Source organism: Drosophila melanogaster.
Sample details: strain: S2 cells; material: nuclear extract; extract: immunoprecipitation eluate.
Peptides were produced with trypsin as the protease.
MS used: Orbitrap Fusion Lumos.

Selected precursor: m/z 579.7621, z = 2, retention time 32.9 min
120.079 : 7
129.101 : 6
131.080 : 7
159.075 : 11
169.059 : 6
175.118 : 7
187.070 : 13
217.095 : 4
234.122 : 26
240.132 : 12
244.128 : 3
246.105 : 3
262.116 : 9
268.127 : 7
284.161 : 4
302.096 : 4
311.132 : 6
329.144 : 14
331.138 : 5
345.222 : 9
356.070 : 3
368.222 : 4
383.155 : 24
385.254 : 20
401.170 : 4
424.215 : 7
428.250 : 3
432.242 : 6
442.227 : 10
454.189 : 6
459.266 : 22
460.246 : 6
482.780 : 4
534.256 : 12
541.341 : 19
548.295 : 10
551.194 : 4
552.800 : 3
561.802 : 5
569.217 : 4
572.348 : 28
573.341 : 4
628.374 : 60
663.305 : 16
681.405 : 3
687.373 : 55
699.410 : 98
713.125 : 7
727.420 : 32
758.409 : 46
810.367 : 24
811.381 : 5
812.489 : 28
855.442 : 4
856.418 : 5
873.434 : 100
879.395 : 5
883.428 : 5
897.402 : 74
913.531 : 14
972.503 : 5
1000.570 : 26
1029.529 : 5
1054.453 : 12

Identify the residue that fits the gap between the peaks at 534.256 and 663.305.
Subtraction gives 129.049, which matches the residue mass of glutamate (E) (129.043).

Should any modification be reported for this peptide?
No, there is none to report.

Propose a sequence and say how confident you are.
NFSFESASNR, very high

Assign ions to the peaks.
| m/z | ion |
|---|---|
| 175.118 | y1 |
| 534.256 | y5 |
| 663.305 | y6 |
| 810.367 | y7 |
| 897.402 | y8 |
| 262.116 | b2 |
| 879.395 | y8-H2O |
| 331.138 | b3-H2O |
| 234.122 | a2 |
| 120.079 | Imm-F |